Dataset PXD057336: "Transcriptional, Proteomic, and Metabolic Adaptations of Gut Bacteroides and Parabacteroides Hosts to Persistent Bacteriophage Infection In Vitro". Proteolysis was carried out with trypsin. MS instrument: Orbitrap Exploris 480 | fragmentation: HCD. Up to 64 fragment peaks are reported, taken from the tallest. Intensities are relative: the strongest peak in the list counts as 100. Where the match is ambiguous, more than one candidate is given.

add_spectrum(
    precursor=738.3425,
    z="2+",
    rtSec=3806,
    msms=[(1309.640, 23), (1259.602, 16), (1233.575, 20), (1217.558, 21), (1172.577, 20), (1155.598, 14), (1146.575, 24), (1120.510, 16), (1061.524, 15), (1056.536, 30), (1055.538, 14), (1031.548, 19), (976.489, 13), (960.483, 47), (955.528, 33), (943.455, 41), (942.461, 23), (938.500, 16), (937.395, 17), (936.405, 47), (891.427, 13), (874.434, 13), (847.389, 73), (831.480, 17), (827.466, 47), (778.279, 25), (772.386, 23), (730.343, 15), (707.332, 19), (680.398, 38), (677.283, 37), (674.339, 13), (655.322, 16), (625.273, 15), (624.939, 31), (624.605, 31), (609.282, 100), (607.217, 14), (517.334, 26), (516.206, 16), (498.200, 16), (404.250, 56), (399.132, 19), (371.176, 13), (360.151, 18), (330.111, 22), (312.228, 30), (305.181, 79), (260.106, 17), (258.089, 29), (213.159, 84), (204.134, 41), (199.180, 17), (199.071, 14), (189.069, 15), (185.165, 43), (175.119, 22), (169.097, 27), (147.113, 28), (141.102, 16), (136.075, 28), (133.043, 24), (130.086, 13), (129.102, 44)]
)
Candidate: ESSGC(+57.02)QFYIVTGK
ID confidence: very high
Modified residues: carbamidomethylation on C5
Calculated monoisotopic mass: 1474.6762 Da
Bond coverage: 10 of 12
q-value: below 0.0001
Order not fixed by the main ion series: E1-S2, G4-C5
Interpreted peaks: y1-H2O = 129.102, y1-NH3 = 130.086, immonium C(cam) = 133.043, immonium Y = 136.075, y1 = 147.113, b2-H2O = 199.071, y2 = 204.134, y3 = 305.181, y4 = 404.250, y5 = 517.334, y6 = 680.398, b7-H2O = 778.279, y7 = 827.466, y8-NH3 = 938.500, y8 = 955.528, y10 = 1172.577, y11 = 1259.602